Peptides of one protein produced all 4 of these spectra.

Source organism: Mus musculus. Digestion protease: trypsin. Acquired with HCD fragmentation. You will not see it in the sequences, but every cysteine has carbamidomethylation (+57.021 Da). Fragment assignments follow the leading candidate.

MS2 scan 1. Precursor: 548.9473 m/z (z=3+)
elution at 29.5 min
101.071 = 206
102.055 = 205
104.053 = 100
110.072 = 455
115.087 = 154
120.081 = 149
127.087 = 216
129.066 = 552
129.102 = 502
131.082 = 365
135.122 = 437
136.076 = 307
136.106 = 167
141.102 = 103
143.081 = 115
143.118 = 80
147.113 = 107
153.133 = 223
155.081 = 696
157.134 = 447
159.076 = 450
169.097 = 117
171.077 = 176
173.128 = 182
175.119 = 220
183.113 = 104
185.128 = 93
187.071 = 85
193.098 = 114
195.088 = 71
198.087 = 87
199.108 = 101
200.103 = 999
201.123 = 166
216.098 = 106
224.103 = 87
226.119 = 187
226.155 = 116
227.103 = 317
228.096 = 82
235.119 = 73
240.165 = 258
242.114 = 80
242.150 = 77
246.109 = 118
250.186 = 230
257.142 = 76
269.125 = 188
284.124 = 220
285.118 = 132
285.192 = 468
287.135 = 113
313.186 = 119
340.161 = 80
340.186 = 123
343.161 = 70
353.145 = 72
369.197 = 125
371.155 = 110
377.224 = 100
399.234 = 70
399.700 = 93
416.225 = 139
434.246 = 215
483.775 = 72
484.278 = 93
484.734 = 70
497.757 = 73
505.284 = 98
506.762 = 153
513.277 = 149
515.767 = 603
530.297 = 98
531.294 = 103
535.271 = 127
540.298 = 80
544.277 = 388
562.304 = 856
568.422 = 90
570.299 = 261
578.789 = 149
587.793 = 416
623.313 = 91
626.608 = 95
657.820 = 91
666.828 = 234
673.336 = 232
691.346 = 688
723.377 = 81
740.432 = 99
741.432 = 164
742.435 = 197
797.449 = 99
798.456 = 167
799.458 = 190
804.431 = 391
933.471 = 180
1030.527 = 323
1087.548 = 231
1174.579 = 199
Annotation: 200.103 (b3), 562.304 (y6), 155.081 (GP internal), 691.346 (y7), 515.767 (y10(2+)), 129.066 (b2), 285.192 (a4), 110.072 (Imm-H), 159.076 (SA internal), 157.134 (AI-28 internal), 135.122 (y1-18), 587.793 (y12(2+)), 804.431 (y8), 544.277 (y11(2+)), 131.082 (SA-28 internal), 1030.527 (y10), 227.103 (PE internal), 240.165 (y2), 666.828 (y14(2+)), 673.336 (y7-18), 1087.548 (y11), 153.133 (y1), 284.124 (GPE internal), 127.087 (GP-28 internal), 434.246 (y4), 101.071 (a2), 102.055 (Imm-E), 1174.579 (y12), 173.128 (IS-28 internal), 933.471 (y9), 136.106 (y1-17), 201.123 (IS internal), 506.762 (y10-18(2+)), 578.789 (y12-18(2+)), 535.271 (y11-18(2+)), 340.186 (PEL internal), 313.186 (b4), 246.109 (SAS internal), 371.155 (SGPE internal), 216.098 (ASG internal), 183.113 (IS-18 internal), 199.108 (PE-28 internal), 377.224 (y3), 505.284 (y5), 185.128 (AI internal), 657.820 (y14-18(2+)), 623.313 (y13(2+)), 198.087 (ASG-18 internal), 224.103 (SGP-18 internal), 187.071 (EG internal), 228.096 (SAS-18 internal), 723.377 (y15(2+)), 242.114 (SGP internal), 242.150 (GAI internal), 195.088 (GH internal)
Match: AGAISASGPELEGAGHSK(+6) (0.99)

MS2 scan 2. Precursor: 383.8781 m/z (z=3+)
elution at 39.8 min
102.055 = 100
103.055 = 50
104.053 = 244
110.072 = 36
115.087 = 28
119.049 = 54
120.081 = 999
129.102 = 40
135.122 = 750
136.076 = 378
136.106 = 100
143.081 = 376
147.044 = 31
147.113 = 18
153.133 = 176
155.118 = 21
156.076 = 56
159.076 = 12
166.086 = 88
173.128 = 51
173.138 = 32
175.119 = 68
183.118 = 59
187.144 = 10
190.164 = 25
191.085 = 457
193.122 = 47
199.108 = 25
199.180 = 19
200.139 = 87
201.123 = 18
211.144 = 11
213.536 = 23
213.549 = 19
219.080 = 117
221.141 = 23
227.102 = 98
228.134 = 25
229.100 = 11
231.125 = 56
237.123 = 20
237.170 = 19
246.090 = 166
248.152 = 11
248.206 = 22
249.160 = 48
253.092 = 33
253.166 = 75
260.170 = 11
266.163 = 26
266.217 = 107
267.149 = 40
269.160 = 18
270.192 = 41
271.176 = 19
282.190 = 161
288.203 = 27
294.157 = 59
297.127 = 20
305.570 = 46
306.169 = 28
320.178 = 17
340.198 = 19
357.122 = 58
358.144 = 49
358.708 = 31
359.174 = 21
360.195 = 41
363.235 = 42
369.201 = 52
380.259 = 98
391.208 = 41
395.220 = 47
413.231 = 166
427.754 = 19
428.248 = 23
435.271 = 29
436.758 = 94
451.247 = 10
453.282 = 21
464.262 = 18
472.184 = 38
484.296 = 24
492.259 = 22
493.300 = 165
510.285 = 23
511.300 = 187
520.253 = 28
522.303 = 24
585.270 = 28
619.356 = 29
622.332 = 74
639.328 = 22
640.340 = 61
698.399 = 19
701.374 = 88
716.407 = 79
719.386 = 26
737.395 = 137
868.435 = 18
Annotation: 120.081 (Imm-F), 135.122 (y1-18), 104.053 (Imm-M), 511.300 (y4), 153.133 (y1), 413.231 (b3), 282.190 (b2), 737.395 (y6), 266.217 (y2), 102.055 (Imm-E), 136.106 (y1-17), 380.259 (y3), 622.332 (y5-18), 640.340 (y5), 369.201 (y6(2+)), 358.144 (MPE internal), 395.220 (b3-18), 363.235 (y3-17), 360.195 (y6-18(2+)), 472.184 (PEMN internal), 585.270 (PEMNI internal), 719.386 (y6-18), 510.285 (b4), 492.259 (K(+6)MPE internal), 248.206 (y2-18), 639.328 (b5), 359.174 (MNI internal), 868.435 (y7)
Match: FK(+6)MPEMNIK(+6) (0.99)

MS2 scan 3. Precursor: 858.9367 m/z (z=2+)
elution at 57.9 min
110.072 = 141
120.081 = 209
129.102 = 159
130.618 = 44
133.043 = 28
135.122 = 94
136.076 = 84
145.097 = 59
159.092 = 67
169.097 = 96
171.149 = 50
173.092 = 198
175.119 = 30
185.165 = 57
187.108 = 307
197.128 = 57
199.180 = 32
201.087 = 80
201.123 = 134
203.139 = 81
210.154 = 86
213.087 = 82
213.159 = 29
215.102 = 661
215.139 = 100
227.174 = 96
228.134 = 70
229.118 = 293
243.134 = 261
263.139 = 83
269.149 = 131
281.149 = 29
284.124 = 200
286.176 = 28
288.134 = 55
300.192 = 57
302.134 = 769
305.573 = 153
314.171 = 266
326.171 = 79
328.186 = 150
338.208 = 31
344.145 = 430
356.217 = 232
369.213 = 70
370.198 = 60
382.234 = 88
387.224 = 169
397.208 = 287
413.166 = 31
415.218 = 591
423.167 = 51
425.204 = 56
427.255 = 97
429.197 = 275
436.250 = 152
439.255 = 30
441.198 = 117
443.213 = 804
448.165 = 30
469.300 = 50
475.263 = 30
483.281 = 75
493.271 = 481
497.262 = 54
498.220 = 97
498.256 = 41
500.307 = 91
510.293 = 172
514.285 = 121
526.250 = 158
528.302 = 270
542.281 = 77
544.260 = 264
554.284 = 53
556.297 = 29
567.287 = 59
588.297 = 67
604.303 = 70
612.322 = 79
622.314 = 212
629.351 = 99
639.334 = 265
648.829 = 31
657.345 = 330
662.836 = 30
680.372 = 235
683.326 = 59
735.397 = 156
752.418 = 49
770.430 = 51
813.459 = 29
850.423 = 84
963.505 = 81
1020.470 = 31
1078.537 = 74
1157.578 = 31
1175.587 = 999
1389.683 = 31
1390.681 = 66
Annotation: 1175.587 (y11), 443.213 (b4), 215.102 (b2), 415.218 (a4), 493.271 (y5), 344.145 (DID internal), 187.108 (a2), 397.208 (IEGP internal), 639.334 (b6), 622.314 (y6), 284.124 (EGP internal), 735.397 (y7), 436.250 (y4), 328.186 (b3), 514.285 (a5), 441.198 (PDLD internal), 135.122 (y1-18), 210.154 (y2), 850.423 (y8), 963.505 (y9), 326.171 (PDL internal), 542.281 (b5), 1078.537 (y10), 604.303 (y6-18), 588.297 (y11(2+)), 683.326 (PDLDIE internal), 300.192 (a3), 425.204 (b4-18), 554.284 (PDLDI internal), 1389.683 (y13), 1157.578 (y11-18), 413.166 (EGPE internal), 475.263 (y5-18)
Match: VDIDVPDLDIEGPEGK(+6) (0.99)

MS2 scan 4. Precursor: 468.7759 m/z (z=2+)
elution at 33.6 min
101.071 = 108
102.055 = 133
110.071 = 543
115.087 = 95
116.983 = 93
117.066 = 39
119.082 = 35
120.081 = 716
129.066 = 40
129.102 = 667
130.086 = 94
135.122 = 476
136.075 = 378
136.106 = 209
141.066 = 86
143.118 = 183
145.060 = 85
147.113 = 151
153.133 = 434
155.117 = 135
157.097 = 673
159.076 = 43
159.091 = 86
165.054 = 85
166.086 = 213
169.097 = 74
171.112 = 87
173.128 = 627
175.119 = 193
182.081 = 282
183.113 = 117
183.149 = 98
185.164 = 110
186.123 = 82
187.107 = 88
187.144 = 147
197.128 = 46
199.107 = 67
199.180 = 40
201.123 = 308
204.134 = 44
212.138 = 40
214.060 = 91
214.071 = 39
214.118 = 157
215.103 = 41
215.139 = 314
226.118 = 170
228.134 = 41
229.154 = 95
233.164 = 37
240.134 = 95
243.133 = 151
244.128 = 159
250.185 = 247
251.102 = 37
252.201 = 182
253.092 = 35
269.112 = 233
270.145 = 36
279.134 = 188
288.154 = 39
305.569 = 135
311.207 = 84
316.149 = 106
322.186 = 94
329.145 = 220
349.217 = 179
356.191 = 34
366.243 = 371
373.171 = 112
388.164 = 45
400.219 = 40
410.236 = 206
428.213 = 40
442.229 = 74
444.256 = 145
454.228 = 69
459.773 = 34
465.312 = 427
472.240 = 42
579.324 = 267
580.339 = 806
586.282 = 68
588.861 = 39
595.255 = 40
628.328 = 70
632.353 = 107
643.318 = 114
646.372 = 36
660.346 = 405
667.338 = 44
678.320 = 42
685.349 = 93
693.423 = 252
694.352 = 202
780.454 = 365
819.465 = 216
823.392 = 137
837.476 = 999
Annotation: 837.476 (y8), 580.339 (y5), 157.097 (b2), 129.102 (a2), 135.122 (y1-18), 153.133 (y1), 465.312 (y4), 366.243 (y3), 780.454 (y7), 693.423 (y6), 329.145 (DVN internal), 819.465 (y8-18), 136.106 (y1-17), 410.236 (y8-18(2+)), 252.201 (y2), 349.217 (y3-17), 226.118 (b3-18), 244.128 (b3), 373.171 (GSLD internal), 316.149 (SLD internal), 685.349 (b7), 442.229 (LDVN internal), 454.228 (b5-18), 667.338 (b7-18), 472.240 (b5), 428.213 (DVNV internal), 459.773 (precursor-18(2+))
Match: VGSLDVNVK(+6) (0.99)

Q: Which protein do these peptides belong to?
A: AHNAK nucleoprotein (Ahnak, E9Q616).